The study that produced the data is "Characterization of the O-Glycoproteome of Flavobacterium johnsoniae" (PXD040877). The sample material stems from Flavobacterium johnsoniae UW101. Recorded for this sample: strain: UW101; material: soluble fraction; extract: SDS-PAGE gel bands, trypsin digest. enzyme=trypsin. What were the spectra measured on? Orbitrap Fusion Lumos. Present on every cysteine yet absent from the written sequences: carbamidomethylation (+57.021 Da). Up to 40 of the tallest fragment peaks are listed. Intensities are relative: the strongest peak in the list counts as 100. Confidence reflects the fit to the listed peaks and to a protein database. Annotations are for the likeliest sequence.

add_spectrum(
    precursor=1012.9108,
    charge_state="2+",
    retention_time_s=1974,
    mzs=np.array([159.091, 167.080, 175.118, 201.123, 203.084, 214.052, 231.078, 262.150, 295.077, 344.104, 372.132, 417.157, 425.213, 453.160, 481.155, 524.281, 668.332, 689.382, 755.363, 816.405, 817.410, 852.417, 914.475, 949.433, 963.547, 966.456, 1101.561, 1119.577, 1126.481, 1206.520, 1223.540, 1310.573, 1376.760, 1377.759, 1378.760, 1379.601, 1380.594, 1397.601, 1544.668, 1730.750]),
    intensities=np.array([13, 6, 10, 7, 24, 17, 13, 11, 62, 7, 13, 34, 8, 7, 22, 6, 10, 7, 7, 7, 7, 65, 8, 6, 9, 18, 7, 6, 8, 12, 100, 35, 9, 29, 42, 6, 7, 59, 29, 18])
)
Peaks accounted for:
175.118,y1
262.150,y2
425.213,y3
524.281,y4
668.332,y6
755.363,y7
852.417,y8
966.456,y9
1126.481,y10
1223.540,y11
1310.573,y12
1397.601,y13
1544.668,y14
1730.750,y15
295.077,b2
481.155,b3
949.433,y9-NH3
1206.520,y11-NH3
1379.601,y13-H2O
231.078,b2-CH4SO
417.157,b3-CH4SO
453.160,a3
372.132,internal PCN
159.091,imm W
1380.594,y13-H2O isotope
Possible sequences:
* M[+15.9949]M[+15.9949]WFSSPCNPSGSVYSR	confident
Molecular formula: C86H125N23O28S3; Precursor error: -7.7 ppm; Explained intensity: 75%; Bond coverage: 14 of 16; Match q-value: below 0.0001; Source protein: Aminotransferase (Fjoh_1747, A5FJ40); Protein positions: 168-184; Protein's organism: Flavobacterium johnsoniae; Neutral mass: 2023.807 Da; Order not fixed by the main ion series: G12-S13